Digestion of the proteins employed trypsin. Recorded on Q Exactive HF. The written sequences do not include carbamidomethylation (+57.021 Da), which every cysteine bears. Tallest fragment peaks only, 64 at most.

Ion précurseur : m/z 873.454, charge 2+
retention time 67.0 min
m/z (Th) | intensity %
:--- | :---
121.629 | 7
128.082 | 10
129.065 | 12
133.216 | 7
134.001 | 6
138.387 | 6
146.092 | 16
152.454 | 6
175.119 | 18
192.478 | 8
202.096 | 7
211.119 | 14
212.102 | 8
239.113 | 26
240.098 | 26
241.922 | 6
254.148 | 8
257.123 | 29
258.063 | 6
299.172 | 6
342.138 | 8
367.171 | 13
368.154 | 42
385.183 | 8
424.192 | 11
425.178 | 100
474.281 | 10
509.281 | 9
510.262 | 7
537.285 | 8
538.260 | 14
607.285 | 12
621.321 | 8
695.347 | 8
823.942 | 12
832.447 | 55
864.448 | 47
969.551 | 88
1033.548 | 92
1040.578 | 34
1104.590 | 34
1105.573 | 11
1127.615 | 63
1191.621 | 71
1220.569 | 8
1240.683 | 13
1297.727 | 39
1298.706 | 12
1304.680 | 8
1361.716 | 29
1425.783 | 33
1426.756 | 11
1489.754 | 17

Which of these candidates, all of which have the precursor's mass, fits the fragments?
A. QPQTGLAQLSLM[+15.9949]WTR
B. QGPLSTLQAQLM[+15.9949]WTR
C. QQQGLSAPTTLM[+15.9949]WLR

Final answer: C, QQQGLSAPTTLM[+15.9949]WLR. Series b and y, matched ions: 1 for A, 1 for B and 11 for C.

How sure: firm
What each peak is: b4-NH3 425.178, y8 1033.548, y8-CH4SO 969.551, y10 1191.621, y10-CH4SO 1127.615, prec-H2O++ 864.448, b3-NH3 368.154, y12-CH4SO 1297.727, y9 1104.590, y13-CH4SO 1425.783, b2 257.123, y12 1361.716, b2-H2O 239.113, b2-NH3 240.098, y1 175.119, y13 1489.754, b5-NH3 538.260, b3-H2O 367.171, b4-H2O 424.192, y3 474.281, b5-H2O 537.285, b3 385.183, b7-H2O 695.347, y11 1304.680, y4 621.321, QGL internal 299.172